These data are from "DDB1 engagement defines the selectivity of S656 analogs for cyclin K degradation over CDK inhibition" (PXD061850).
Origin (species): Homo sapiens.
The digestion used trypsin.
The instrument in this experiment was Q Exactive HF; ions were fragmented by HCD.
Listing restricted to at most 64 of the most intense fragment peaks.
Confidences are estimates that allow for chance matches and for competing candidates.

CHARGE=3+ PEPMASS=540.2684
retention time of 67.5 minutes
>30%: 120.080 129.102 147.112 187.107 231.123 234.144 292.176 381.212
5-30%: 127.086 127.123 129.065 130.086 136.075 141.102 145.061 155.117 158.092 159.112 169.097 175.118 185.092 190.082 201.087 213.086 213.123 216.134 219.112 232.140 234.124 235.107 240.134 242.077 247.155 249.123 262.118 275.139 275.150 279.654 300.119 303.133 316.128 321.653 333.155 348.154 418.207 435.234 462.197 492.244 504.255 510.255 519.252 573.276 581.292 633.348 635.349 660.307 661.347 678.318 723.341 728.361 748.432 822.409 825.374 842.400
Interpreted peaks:
- Imm-F, 120.080
- a(1), 127.123
- y(1)-H2O, 129.102
- y(1)-NH3, 130.086
- y(1), 147.112
- b(1), 155.117
- internal SV-CO, 159.112
- internal SV-H2O, 169.097
- internal PD-CO, 185.092
- internal SV, 187.107
- internal AE, 201.087
- internal PD, 213.086
- y(2)-H2O, 216.134
- internal FA, 219.112
- internal NF-CO, 234.124
- y(2), 234.144
- internal FS, 235.107
- internal NF, 262.118
- b(2)-NH3, 275.150
- b(2), 292.176
- internal PDS, 300.119
- internal NFA, 333.155
- internal FAE, 348.154
- y(3), 381.212
- internal NFAE, 462.197
- y(4)-H2O, 492.244
- b(4), 504.255
- y(4), 510.255
- b(5)-H2O, 573.276
- y(5), 581.292
- b(6)-H2O, 660.307
- b(6), 678.318
- y(6), 728.361
- y(7)-NH3, 825.374
- y(7), 842.400
What it could be:
1. [Delta:H(2)C(2)]-KHPDSSVNFAEFSK: 85%
2. other: 15%
PTMs: an acetaldehyde adduct on the N-terminus; Calculated mass: 1617.7787 Da; Mass error: +2.9 ppm; Intensity explained: 68%; Backbone bonds with an ion: 11 of 13; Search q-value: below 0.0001; Source protein: High mobility group protein B2 (HMGB2, P26583); Residues: 30-43; Observed mass: 1617.783 Da; Residues whose order the peaks leave open: P3-D4